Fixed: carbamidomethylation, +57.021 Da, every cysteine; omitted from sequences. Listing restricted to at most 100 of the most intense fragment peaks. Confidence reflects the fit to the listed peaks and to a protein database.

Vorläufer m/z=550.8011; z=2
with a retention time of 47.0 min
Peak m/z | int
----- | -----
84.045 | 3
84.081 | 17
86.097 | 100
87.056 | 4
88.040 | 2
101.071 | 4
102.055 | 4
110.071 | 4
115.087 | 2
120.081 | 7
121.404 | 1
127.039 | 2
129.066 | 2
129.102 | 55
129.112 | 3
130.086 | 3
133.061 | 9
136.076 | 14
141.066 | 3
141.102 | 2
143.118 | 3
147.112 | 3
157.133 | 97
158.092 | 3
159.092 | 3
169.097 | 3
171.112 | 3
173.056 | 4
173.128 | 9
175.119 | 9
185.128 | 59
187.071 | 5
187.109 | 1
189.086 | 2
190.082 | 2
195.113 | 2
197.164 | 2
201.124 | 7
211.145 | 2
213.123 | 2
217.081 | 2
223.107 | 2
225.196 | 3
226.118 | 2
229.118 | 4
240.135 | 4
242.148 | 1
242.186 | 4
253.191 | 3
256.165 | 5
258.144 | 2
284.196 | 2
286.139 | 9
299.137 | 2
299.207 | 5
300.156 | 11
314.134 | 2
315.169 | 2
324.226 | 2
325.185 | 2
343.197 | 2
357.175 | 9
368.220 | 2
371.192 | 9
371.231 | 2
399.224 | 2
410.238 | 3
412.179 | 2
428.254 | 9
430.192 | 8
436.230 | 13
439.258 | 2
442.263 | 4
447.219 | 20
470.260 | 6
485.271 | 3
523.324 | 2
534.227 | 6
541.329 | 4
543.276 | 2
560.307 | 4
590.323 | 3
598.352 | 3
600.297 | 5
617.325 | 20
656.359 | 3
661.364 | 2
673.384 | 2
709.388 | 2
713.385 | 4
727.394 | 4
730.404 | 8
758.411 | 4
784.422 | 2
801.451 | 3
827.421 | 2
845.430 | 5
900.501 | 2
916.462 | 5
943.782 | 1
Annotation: {"133.061": "y1", "190.082": "y2", "447.219": "y4", "560.307": "y5", "617.325": "y6", "730.404": "y7", "845.430": "y8", "185.128": "b2", "256.165": "b3", "371.192": "b4", "173.056": "y2-NH3", "430.192": "y4-NH3", "543.276": "y5-NH3", "600.297": "y6-NH3", "713.385": "y7-NH3", "827.421": "y8-H2O", "157.133": "a2", "343.197": "a4", "143.118": "int(LG-CO)", "171.112": "int(LG)", "187.071": "int(AD)", "201.124": "int(DL-CO)", "229.118": "int(DL)", "240.135": "int(KE-H2O)", "242.186": "int(LK)", "258.144": "int(KE)", "284.196": "int(LGL)", "286.139": "int(DLG)", "299.207": "int(GLK)", "300.156": "int(LAD)", "315.169": "int(KEG)", "357.175": "int(ADLG)", "371.231": "int(LKE)", "399.224": "int(DLGL)", "84.045": "imm. E-H2O", "84.081": "imm. K-NH3", "86.097": "imm. L/I", "87.056": "imm. N", "88.040": "imm. D", "102.055": "imm. E"}
Candidates:
* ALADLGLKEGN, probability 0.99
PTMs: none | Precursor error: +0.3 ppm | Bonds covered: 8 of 10 | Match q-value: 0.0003 | Precursor neutral mass: 1099.588 Da | Stretches of unproven order: A1-L2, K8-E9

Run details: Digested with trypsin. Instrument used: Q Exactive. Fragmentation used: HCD.